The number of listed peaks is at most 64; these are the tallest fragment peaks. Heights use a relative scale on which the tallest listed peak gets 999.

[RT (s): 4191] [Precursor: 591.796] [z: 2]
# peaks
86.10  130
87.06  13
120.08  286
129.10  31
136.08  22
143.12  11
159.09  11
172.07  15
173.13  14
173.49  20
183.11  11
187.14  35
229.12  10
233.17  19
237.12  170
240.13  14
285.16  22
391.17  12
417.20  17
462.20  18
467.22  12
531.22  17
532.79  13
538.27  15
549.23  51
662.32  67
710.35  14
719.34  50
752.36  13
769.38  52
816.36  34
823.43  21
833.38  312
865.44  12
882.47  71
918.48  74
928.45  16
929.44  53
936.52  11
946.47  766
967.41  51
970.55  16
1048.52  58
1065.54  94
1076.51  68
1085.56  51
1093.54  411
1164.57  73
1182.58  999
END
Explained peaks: y2 = 237.12, b3 = 391.17, b4 = 462.20, b5 = 549.23, b6 = 662.32, b7 = 719.34, b8 = 833.38, b8++ = 417.20, b9 = 946.47, b10 = 1093.54, b5-H2O = 531.22, b8-CH4SO = 769.38, b8-NH3 = 816.36, b9-CH4SO = 882.47, b9-H2O = 928.45, b9-NH3 = 929.44, b10-NH3 = 1076.51, b10-H2O++ = 538.27, a9 = 918.48, a10 = 1065.54, precursor = 1182.58, internal GN = 172.07, internal LGN = 285.16, imm L/I = 86.10, imm N = 87.06, imm F = 120.08
Ranked matches:
* KM[Oxidation]DASLGNLFA: 0.99
PTMs: oxidation on M2; Calculated mass: 1181.5751 Da; Explained intensity: 88%; Bond coverage: 8 of 10; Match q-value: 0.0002; Source protein: Protein FAM3C (FAM3C, Q92520); Organism: Homo sapiens; Observed mass: 1181.577 Da

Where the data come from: Derived from Homo sapiens. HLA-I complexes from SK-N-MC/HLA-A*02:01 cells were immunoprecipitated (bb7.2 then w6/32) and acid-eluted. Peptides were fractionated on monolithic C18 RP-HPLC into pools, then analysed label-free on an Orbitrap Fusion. Sample details: run type: fraction series; strain: SK-N-MC expressing HLA-A*02:01; material: cells; health: Ewing sarcoma; treatment: untreated; extract: HLA class I peptides (bb7.2 immunoprecipitation); fraction: 4. A protease was not used on the sample before the peptides were measured. Run on Orbitrap Fusion.